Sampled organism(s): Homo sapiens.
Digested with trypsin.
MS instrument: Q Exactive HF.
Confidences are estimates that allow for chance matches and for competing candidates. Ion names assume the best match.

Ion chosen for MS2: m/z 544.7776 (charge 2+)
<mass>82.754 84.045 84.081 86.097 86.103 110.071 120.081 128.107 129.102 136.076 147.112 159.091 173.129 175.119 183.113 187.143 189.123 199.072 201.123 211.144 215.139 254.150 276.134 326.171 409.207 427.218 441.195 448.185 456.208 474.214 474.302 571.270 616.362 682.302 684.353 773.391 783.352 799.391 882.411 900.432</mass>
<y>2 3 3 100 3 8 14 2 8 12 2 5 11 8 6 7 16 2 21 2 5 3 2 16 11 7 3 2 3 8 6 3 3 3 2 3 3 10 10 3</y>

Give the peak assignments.
86.097 (imm L/I), 173.129 (a2), 183.113 (b2-H2O), 187.143 (TL-CO internal), 189.123 (y2), 201.123 (b2), 211.144 (PL internal), 215.139 (TL internal), 254.150 (b3-H2O), 326.171 (DPL internal), 427.218 (PLDT internal), 441.195 (DPLD internal), 456.208 (b5-H2O), 474.214 (b5), 571.270 (b6), 684.353 (b7), 799.391 (b8), 882.411 (b9-H2O), 900.432 (b9)

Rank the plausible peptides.
1. VTASDPLDTLG, secure